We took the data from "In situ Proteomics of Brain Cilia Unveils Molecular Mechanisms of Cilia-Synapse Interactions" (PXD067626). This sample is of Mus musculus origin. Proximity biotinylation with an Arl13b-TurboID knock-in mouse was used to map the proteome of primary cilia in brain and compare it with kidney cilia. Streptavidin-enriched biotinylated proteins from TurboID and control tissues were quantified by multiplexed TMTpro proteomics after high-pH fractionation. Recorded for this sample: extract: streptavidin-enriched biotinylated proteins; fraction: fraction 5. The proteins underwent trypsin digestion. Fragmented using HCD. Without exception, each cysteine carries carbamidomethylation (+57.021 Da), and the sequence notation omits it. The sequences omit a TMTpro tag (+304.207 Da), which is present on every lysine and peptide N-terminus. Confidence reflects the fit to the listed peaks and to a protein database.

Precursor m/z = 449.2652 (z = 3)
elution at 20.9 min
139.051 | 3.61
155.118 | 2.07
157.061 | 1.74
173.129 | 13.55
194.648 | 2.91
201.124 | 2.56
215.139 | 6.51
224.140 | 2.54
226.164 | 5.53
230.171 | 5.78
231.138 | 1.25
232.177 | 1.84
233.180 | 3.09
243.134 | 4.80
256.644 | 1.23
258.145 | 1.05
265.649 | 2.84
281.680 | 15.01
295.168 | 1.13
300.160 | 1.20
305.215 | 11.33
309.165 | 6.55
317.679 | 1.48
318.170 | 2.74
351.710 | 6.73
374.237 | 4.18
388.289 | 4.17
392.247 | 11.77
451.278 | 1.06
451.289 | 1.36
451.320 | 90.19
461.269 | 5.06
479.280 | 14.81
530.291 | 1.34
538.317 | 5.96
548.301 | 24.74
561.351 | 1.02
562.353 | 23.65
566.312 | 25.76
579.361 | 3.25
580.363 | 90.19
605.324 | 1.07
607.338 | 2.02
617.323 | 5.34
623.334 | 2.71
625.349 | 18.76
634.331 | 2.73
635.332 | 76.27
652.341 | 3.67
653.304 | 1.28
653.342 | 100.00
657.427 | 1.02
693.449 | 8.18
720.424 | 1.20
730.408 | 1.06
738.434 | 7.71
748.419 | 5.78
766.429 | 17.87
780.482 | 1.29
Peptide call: SSSSLEK (high)
Modified residues: only the fixed ones; Molecular formula: C45[13C]14H102N10[15N]4O20; Calculated monoisotopic mass: 1344.7746 Da; Matched intensity: 87%; Bond coverage: 6 of 6; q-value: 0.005; Specificity: one end was not made by the enzyme; Residues the ladder does not order: none
Annotated peaks: 451.320 -> y1 +K; 226.164 -> y1^2; 580.363 -> y2 +E; 693.449 -> y3 +L; 780.482 -> y4 +S; 392.247 -> b1 +S; 479.280 -> b2 +S; 566.312 -> b3 +S; 653.342 -> b4 +S; 766.429 -> b5 +L; 562.353 -> y2-H2O; 281.680 -> y2-H2O^2; 461.269 -> b2-H2O; 548.301 -> b3-H2O; 635.332 -> b4-H2O; 748.419 -> b5-H2O; 538.317 -> a3; 625.349 -> a4; 738.434 -> a5; 173.129 -> SL-CO internal; 201.124 -> SL internal; 215.139 -> LE-CO internal; 243.134 -> LE internal; 305.215 -> whole tag